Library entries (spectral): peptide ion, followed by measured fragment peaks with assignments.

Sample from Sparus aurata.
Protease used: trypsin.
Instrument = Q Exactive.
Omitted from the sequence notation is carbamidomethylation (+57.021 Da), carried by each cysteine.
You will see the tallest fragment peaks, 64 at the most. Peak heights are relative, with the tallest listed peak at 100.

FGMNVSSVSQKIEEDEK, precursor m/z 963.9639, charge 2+
mz[136.075] = 21; mz[141.101] = 17; mz[144.333] = 16;
mz[147.112] = 27 = y1; mz[175.118] = 32; mz[185.091] = 16;
mz[186.122] = 15; mz[187.143] = 22; mz[199.180] = 30;
mz[227.174] = 17; mz[228.133] = 19; mz[230.112] = 23;
mz[242.149] = 19; mz[244.092] = 23; mz[246.155] = 18;
mz[251.148] = 23; mz[276.100] = 16; mz[276.154] = 29 = y2;
mz[284.196] = 30; mz[300.118] = 20; mz[327.237] = 16;
mz[341.216] = 27; mz[343.160] = 38; mz[355.233] = 27;
mz[363.196] = 28; mz[371.155] = 21; mz[375.197] = 16;
mz[442.013] = 17; mz[450.178] = 19 = b4; mz[454.191] = 19;
mz[494.237] = 30; mz[504.224] = 18; mz[545.302] = 20;
mz[549.248] = 19 = b5; mz[607.320] = 23; mz[649.264] = 23 = y5;
mz[697.381] = 20; mz[760.392] = 19; mz[762.352] = 21 = y6;
mz[785.803] = 17; mz[787.899] = 23; mz[822.407] = 50;
mz[861.443] = 38; mz[891.448] = 19; mz[951.449] = 49;
mz[989.495] = 47; mz[1064.536] = 23; mz[1087.568] = 27;
mz[1100.523] = 21; mz[1105.532] = 30 = y9; mz[1117.552] = 98;
mz[1129.609] = 24; mz[1151.568] = 100; mz[1230.638] = 31;
mz[1265.641] = 18; mz[1291.622] = 39 = y11; mz[1309.651] = 18;
mz[1358.689] = 27; mz[1378.663] = 76 = y12; mz[1419.682] = 15;
mz[1436.708] = 19; mz[1473.724] = 65; mz[1572.793] = 26;
mz[1768.071] = 21
Match probability: 99%